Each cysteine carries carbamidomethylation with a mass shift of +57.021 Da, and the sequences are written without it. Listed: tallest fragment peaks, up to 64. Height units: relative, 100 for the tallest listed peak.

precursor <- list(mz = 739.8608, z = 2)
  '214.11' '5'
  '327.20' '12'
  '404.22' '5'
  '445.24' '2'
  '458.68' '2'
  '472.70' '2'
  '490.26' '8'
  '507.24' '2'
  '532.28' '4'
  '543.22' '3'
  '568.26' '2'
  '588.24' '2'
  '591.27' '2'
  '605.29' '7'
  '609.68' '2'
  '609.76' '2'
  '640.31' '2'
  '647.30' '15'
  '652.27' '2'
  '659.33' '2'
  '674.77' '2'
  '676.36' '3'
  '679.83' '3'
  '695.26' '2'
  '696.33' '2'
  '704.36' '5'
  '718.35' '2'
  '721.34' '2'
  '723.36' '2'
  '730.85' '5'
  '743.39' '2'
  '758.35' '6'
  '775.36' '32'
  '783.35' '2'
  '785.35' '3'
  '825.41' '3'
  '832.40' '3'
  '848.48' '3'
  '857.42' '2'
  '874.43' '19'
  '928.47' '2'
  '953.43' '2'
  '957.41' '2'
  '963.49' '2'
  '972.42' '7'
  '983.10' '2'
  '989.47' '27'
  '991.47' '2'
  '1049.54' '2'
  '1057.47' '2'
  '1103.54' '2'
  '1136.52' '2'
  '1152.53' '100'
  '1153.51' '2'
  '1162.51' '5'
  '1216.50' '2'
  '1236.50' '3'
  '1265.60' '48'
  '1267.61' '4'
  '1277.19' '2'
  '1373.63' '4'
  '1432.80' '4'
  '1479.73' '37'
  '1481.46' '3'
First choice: NVIYDVQDQQTR
Match probability: 99%
Modifications: none
Formula: C62H99N19O23
Calculated monoisotopic mass: 1477.7161 Da
Precursor error: -6.1 ppm
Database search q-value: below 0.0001
From protein: COP9 signalosome complex subunit 4 (PDIGIT_LOCUS2306, A0A9W4XLB5)
Protein positions: 173-184
Taxon: Periconia digitata
Observed mass: 1477.707 Da
Order not shown by the fragments: N1-V2, Q10-R12
Peak labels:
- y(9), 1152.53
- y(10), 1265.60
- y(6), 775.36
- y(8), 989.47
- y(7), 874.43
- y(5), 647.30
- b(3), 327.20
- b(4), 490.26
- b(5), 605.29
- y(8)-NH3, 972.42
- y(6)-NH3, 758.35
- b(6), 704.36
- y(3), 404.22
- b(2), 214.11
- precursor-H2O++, 730.85
- y(4), 532.28
- a(6), 676.36
- b(7), 832.40
- b(9)-H2O, 1057.47
- y(9)-NH3++, 568.26
- y(7)-NH3, 857.42

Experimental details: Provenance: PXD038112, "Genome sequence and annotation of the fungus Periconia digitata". The sample material stems from Periconia digitata. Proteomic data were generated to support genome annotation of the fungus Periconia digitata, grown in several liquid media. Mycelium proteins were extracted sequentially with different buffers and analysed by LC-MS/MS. Recorded for this sample: strain: Y3 (CNCM I-4278); material: mycelium. Cleavage enzyme: trypsin. The mass spectrometer used for acquisition was timsTOF Pro.